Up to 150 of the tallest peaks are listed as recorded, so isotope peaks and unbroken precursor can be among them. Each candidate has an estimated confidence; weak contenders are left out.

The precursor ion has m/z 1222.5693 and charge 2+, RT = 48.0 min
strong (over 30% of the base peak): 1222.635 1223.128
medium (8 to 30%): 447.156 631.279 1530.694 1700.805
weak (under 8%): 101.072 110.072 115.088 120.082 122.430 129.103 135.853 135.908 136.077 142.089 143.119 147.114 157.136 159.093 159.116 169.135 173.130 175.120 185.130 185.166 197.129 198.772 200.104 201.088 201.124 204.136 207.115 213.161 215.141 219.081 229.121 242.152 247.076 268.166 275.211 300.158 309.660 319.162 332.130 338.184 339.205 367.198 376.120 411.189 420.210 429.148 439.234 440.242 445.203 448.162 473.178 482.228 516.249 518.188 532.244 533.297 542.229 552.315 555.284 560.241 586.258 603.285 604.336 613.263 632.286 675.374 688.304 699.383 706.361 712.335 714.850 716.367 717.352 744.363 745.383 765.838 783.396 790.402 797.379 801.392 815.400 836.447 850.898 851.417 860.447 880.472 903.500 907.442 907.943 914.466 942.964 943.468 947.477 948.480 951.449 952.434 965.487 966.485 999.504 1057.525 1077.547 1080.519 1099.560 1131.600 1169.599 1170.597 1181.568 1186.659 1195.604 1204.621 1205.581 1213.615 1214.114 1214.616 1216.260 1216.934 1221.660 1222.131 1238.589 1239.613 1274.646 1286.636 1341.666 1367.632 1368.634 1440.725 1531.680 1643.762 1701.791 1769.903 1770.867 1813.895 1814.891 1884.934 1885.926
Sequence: DMEALAIGLYEGTDEHFLTYR
Posterior probability: 90%
Mass error: -5.1 ppm
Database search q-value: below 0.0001
Source protein: Tryptophanase (tnaA, Q729Z3)
Organism: Nitratidesulfovibrio vulgaris
Measured neutral mass: 2443.124 Da
Assignments:
m/z 175.120: y(1)
m/z 338.184: y(2)
m/z 439.234: y(3)
m/z 552.315: y(4)
m/z 699.383: y(5)
m/z 836.447: y(6)
m/z 965.487: y(7)
m/z 1080.519: y(8)
m/z 1181.568: y(9)
m/z 1238.589: y(10)
m/z 1367.632: y(11)
m/z 1530.694: y(12)
m/z 1643.762: y(13)
m/z 1700.805: y(14)
m/z 850.898: y(14)++
m/z 1813.895: y(15)
m/z 907.442: y(15)++
m/z 1884.934: y(16)
m/z 942.964: y(16)++
m/z 999.504: y(17)++
m/z 1099.560: y(19)++
m/z 247.076: b(2)
m/z 376.120: b(3)
m/z 447.156: b(4)
m/z 560.241: b(5)
m/z 631.279: b(6)
m/z 744.363: b(7)
m/z 801.392: b(8)
m/z 914.466: b(9)
m/z 1077.547: b(10)
m/z 947.477: y(7)-H2O
m/z 429.148: b(4)-H2O
m/z 542.229: b(5)-H2O
m/z 613.263: b(6)-H2O
m/z 219.081: a(2)
m/z 532.244: a(5)
m/z 603.285: a(6)
m/z 716.367: a(7)
m/z 157.136: int(AL-CO)
m/z 185.130: int(AL)
m/z 197.129: int(LT-H2O)
m/z 201.088: int(EA)
m/z 215.141: int(LT)
m/z 242.152: int(AIG)
m/z 332.130: int(MEA)
m/z 110.072: H immonium
m/z 120.082: F immonium
m/z 136.077: Y immonium
m/z 448.162: b(4) M+1
m/z 632.286: b(6) M+1
m/z 907.943: y(15)++ M+1
m/z 943.468: y(16)++ M+1
m/z 948.480: y(7)-H2O M+1
m/z 966.485: y(7) M+1
m/z 1368.634: y(11) M+1
m/z 1814.891: y(15) M+1
m/z 1885.926: y(16) M+1

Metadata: Species in the dataset: Nitratidesulfovibrio vulgaris str. Hildenborough and Methanococcus maripaludis S2. Conditions of this sample: material: whole cells; medium: CCMA medium, anaerobic, 37 °C; time: stationary phase. Cleavage enzyme: trypsin. Which instrument and fragmentation? Orbitrap Exploris 480 and HCD.